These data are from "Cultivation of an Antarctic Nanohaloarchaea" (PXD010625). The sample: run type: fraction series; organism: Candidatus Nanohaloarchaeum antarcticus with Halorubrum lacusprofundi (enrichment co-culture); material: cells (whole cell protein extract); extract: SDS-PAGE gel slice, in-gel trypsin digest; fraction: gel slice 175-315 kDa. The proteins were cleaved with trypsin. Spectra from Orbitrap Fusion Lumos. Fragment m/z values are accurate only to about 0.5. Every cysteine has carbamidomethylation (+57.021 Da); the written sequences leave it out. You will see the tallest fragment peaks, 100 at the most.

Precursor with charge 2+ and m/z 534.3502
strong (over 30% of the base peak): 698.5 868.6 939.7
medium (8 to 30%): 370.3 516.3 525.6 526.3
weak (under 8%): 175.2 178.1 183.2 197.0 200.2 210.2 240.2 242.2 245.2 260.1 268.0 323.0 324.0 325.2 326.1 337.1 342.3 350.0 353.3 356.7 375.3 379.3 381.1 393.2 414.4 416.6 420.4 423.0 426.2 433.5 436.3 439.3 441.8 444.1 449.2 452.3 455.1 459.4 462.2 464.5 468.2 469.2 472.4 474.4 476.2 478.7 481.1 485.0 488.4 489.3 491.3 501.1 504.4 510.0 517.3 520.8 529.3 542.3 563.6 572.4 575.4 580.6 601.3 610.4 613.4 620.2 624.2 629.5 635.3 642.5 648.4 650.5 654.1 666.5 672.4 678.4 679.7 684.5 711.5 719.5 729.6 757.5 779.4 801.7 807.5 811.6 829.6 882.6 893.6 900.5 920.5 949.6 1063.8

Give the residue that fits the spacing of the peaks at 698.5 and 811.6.
The residue mass of leucine or isoleucine (L/I) is 113.1, which matches the gap of 113.1.

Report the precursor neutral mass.
Subtract 1.00728 from the m/z and multiply the result by 2: 1066.686 Da.

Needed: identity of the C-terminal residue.
Arginine [R].

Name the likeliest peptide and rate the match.
KAGLPILLSR, high

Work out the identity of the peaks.
| m/z | ion |
|---|---|
| 175.2 | y1 |
| 183.2 | b2-17 |
| 200.2 | b2 |
| 342.3 | a4 |
| 353.3 | b4-17 |
| 370.3 | b4 |
| 375.3 | y3 |
| 488.4 | y4 |
| 489.3 | y4 isotope |
| 525.6 | prec-18^2 |
| 526.3 | prec-17^2 |
| 580.6 | b6 |
| 698.5 | y6 |
| 811.6 | y7 |
| 868.6 | y8 |
| 893.6 | b9 |
| 939.7 | y9 |

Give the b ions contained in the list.
b2, b4, b6 and b9.

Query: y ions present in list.
y1, y3, y4, y6, y7, y8 and y9.